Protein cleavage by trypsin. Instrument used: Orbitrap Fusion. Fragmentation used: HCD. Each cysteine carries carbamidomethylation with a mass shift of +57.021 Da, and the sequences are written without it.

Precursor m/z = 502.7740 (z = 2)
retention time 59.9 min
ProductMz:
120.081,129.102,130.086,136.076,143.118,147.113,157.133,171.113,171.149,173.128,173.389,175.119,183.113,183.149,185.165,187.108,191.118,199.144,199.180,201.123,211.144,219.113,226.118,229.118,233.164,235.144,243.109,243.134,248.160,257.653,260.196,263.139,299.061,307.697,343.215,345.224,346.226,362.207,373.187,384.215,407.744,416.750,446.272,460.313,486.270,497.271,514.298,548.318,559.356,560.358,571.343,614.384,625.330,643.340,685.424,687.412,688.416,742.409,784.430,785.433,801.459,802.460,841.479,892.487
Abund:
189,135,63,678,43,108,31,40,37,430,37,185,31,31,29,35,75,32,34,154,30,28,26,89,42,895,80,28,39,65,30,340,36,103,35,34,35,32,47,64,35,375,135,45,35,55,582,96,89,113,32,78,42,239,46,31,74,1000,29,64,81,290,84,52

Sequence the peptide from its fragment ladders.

With a charge of 2+, the precursor at m/z 502.7740 amounts to 1003.533 Da as a neutral molecule.

y series, C-terminal end first, starting from the mass of water plus a proton (19.018):
y1 175.119: +156.101 = R
y(n) 514.298: +339.179 = a gap that this step does not resolve
y(n) 643.340: +129.042 = E
y(n) 742.409: +99.069 = V
y(n) 841.479: +99.070 = V
From the last y ion to the whole peptide (MH+): 163.06 = Y

b ladder, starting at 1.007 for a proton, read from the N-terminus:
b2 263.139: +262.132 = maybe V + Y; order not shown
b3 362.207: +99.068 = V

Reading, N- to C-terminus: YVVE(339.179 Da)R (unresolved stretches are given as masses).

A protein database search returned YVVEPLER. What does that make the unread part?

339.179: PLE, 339.179 by calculation
Whole peptide: calculated 1003.534 Da, measured 1003.533.

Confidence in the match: confident, 99%
Identified fragments: {"742.41": "y6", "235.14": "a2", "136.08": "immonium Y", "514.30": "y4", "263.14": "b2", "643.34": "y5", "175.12": "y1", "201.12": "internal-VE-CO", "229.12": "internal-VE", "841.48": "y7", "257.65": "y4++", "497.27": "y4-NH3", "625.33": "y5-H2O", "171.15": "internal-VV-CO", "362.21": "b3", "199.14": "internal-VV", "183.15": "internal-PL-CO", "211.14": "internal-PL", "243.13": "internal-LE"}